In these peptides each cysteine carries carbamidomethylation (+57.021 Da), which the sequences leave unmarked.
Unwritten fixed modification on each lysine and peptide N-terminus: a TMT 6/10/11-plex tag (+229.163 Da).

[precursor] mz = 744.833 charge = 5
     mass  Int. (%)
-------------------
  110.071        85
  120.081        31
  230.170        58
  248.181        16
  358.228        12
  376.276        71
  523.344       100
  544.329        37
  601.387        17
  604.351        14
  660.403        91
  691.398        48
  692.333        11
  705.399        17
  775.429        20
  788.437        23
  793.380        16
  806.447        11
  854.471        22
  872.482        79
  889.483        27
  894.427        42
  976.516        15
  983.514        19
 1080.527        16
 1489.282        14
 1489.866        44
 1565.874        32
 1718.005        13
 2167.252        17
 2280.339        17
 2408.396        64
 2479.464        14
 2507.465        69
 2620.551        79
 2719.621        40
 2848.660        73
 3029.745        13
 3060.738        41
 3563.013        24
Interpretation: QSVFPFESGKPFKIQVLVEPDHFK
Assignment confidence: 99%
PTMs: only the fixed ones | Molecular formula: C166[13C]16H279N35[15N]4O43 | Calculated monoisotopic mass: 3719.1262 Da | Explained intensity: 78% | Backbone bonds with an ion: 15 of 23 | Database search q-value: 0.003 | From protein: Galectin-3 (LGALS3, P17931) | Residues: 187-210 | Species: Homo sapiens | Order taken from the database: S2-V3, P5-K10, P11-K13
Peaks accounted for: 523.34 is y2; 660.40 is y3; 110.07 is immonium H; 2620.55 is b17; 872.48 is y5; 2848.66 is b19; 376.28 is y1; 2507.47 is b16; 2408.40 is b15; 230.17 is intact tag; 691.40 is b4; 3060.74 is b21; 2719.62 is b18; 544.33 is b3; 1565.87 is b10; 120.08 is immonium F; 854.47 is y5-H2O; 775.43 is y4; 983.51 is y6-H2O; 2280.34 is b14; 2167.25 is b13; 2479.46 is a16; 3029.75 is y20; 358.23 is b1

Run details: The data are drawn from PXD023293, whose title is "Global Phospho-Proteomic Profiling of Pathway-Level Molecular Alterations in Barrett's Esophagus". Biological source: Homo sapiens. Recorded for this sample: material: esophageal biopsy; multiplexed: Barrett's esophagus, paired adjacent normal and non-Barrett's control biopsies. Digestion was done with trypsin. Instrument: Q Exactive HF-X. Fragment m/z values are singly charged equivalents where a charge could be assigned, and as recorded otherwise.